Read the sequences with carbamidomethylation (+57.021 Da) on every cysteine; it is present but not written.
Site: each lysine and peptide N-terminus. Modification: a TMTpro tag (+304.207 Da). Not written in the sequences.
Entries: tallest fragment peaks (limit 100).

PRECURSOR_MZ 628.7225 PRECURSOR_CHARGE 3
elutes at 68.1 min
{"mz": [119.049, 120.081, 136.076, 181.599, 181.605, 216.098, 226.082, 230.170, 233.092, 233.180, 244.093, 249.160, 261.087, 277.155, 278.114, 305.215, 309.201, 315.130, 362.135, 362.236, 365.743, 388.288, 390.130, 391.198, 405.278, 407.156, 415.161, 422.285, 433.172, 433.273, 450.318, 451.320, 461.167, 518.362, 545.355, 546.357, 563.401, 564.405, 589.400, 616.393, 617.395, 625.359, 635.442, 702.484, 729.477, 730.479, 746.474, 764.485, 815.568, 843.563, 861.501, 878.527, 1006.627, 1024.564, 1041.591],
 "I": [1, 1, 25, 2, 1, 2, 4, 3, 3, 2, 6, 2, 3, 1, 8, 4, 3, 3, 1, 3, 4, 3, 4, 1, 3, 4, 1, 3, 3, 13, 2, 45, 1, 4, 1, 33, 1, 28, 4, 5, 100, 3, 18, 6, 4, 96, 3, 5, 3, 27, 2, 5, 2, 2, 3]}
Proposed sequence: GALALIYNEALK
Conf.: 99%
Theoretical neutral mass: 1883.1377 Da | Error: +4.2 ppm | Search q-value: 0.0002 | Peptide ends: one end was not made by the enzyme
Explained peaks:
mz,ion
136.076,Imm-Y
216.098,NE-CO internal
226.082,NE-H2O internal
244.093,NE internal
249.160,IY-CO internal
277.155,IY internal
278.114,YN internal
305.215,tag ion
315.130,NEA internal
362.236,b1
391.198,IYN internal
405.278,a2
407.156,YNE internal
433.273,b2
451.320,y1
518.362,a3
546.357,b3
564.405,y2
589.400,a4
617.395,b4
635.442,y3
702.484,a5
730.479,b5
746.474,y4-H2O
764.485,y4
815.568,a6
843.563,b6
861.501,y5-NH3
878.527,y5
1006.627,b7
1024.564,y6-NH3
1041.591,y6

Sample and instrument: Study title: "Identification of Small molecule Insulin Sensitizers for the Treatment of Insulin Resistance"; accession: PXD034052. Sample species: Mus musculus. Conditions of this sample: multiplex: pooled TMTpro-16plex channels of mixed experimental conditions. Peptides were generated by digestion with trypsin. Mass spectrometer: Orbitrap Eclipse. Fragmentation method: HCD.